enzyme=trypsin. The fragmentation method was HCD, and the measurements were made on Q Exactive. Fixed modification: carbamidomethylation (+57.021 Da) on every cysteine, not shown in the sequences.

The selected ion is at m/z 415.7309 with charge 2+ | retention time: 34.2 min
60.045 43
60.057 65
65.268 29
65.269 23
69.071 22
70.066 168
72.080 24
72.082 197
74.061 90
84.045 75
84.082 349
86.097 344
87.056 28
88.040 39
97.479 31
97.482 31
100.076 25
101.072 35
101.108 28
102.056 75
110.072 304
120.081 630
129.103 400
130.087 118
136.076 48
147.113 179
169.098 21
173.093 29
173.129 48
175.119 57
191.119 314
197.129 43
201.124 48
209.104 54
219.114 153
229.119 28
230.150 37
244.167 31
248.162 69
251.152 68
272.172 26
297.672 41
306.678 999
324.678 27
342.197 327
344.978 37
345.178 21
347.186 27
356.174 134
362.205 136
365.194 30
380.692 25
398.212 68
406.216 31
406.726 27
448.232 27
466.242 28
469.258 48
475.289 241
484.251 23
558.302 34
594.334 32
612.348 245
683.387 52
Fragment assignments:
147.113	y1 +K
248.162	y2 +T
362.205	y3 +N
475.289	y4 +L
612.348	y5 +H
306.678	y5++
683.387	y6 +A
342.197	y6++
219.114	b2 +FA
356.174	b3 +H
469.258	b4 +L
129.103	y1-H2O
130.087	y1-NH3
230.150	y2-H2O
345.178	y3-NH3
594.334	y5-H2O
297.672	y5-H2O++
191.119	a2
406.726	p-H2O++
209.104	internal AH
251.152	internal HL
365.194	internal HLN
466.242	internal HLNT
74.061	imm. T
84.082	imm. K-NH3
86.097	imm. L/I
87.056	imm. N
101.108	imm. K
110.072	imm. H
120.081	imm. F
Assignment: FAHLNTK
Est. probability: 99%
Modified residues: none | Molecular formula: C38H59N11O10 | Mass error: +3.1 ppm | Cleavages seen: 6 of 6 | Residues the ladder does not order: none